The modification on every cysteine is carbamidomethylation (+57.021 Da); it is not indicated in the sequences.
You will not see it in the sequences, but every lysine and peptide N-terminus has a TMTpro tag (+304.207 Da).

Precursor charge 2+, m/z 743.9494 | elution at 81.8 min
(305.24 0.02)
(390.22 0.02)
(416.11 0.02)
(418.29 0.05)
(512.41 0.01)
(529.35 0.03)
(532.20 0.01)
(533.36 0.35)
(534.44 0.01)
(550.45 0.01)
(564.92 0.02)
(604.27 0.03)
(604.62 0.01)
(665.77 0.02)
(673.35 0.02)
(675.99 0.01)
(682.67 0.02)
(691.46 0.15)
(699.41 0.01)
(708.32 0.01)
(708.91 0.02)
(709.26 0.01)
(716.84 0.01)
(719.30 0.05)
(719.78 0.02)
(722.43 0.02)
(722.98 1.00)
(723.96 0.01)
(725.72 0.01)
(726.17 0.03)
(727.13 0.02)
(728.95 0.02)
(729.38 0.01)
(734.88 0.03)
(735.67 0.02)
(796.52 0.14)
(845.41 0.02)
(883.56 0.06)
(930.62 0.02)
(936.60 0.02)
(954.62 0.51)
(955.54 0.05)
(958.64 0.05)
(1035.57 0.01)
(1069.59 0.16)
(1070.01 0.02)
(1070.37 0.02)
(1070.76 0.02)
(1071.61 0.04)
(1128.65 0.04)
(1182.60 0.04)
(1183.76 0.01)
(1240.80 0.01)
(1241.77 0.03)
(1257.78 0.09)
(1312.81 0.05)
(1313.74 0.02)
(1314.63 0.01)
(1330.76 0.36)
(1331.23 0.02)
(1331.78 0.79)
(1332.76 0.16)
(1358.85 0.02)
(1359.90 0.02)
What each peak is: a1 at 390.22 | b1 at 418.29 | y5 at 529.35 | b2 at 533.36 | b2 isotope at 534.44 | b3 at 604.27 | b4-H2O at 673.35 | b4 at 691.46 | prec-H2O++ at 734.88 | y8 at 796.52 | b6 at 845.41 | y9 at 883.56 | y10 at 954.62 | y10 isotope at 955.54 | b7 at 958.64 | y11 at 1069.59 | b8 at 1071.61 | b9 at 1128.65 | b10 at 1241.77 | b11 at 1312.81 | b11 isotope at 1313.74
Putative peptide: LDASPGLLGIAR
ID confidence: near certain, 99%
Competing matches: n/a
Modified residues: only the fixed ones; Calculated mass: 1485.8840 Da; Precursor error: +0.2 ppm; Share of listed intensity explained: 38%; Bond coverage: 10 of 11; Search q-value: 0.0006; From protein: Methyltransferase (KY5_6657, A0A291QJQ8); Protein's organism: Streptomyces formicae; Measured neutral mass: 1485.884 Da; Residues whose order the peaks leave open: P5-G6

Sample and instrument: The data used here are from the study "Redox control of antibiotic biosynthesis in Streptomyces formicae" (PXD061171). Organism: Streptomyces formicae. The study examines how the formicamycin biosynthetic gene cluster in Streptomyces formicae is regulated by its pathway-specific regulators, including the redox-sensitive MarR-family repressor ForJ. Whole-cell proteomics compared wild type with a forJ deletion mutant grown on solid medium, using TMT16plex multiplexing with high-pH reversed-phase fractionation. Sample details: material: whole-cell biomass; medium: SFM agar; time: 5 days growth. enzyme=trypsin. Fragmentation was carried out by CID, with Orbitrap Eclipse as the instrument. Expect fragment mass errors of up to 0.5 m/z.